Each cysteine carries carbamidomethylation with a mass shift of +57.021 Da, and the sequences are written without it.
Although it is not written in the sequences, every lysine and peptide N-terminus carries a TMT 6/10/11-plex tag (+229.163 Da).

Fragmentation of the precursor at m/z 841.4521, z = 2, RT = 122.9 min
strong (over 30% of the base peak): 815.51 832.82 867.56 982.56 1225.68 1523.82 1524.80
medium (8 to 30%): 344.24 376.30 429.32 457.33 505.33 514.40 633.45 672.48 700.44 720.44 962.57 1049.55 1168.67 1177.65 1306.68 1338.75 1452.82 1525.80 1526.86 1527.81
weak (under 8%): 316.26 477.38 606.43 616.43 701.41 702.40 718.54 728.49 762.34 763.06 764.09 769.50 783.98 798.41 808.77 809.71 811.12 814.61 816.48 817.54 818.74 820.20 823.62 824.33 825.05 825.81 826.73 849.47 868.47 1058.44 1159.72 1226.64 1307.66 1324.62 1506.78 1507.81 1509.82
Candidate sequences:
- NLGWDFSQEK | near certain, 99%
Modified residues: only the fixed ones | Elemental formula: C71[13C]8H118N16[15N]2O22 | Monoisotopic mass: 1680.8877 Da | Precursor error: +1.1 ppm | Matched intensity: 72% | Bond coverage: 9 of 9 | Source protein: Histone-lysine N-methyltransferase SETD2 (SETD2, Q9BYW2) | Protein positions: 1257-1266 | Species: Homo sapiens
Peak labels:
  316.26 a1
  344.24 b1
  376.30 y1
  429.32 a2
  457.33 b2
  505.33 y2
  514.40 b3
  616.43 y3-NH3
  633.45 y3
  672.48 a4
  700.44 b4
  701.41 b4 M+1
  720.44 y4
  798.41 b5-NH3
  815.51 b5
  816.48 b5 M+1
  832.82 p-H2O 2+
  849.47 y5-H2O
  867.56 y5
  868.47 y5 M+1
  962.57 b6
  982.56 y6
  1049.55 b7
  1159.72 b8-H2O
  1168.67 y7
  1177.65 b8
  1225.68 y8
  1226.64 y8 M+1
  1306.68 b9
  1307.66 b9 M+1
  1338.75 y9

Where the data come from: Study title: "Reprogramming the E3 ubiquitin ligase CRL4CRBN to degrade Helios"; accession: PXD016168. Biological source: Homo sapiens. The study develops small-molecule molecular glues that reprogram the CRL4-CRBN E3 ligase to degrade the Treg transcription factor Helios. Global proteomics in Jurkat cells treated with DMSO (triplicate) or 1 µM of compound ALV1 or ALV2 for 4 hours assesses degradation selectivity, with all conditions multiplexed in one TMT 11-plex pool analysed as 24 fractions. Cleaved with trypsin. The spectra come from Orbitrap Fusion Lumos, and fragmentation was by CID. Fragment masses are of low resolution, good to about 0.5 m/z.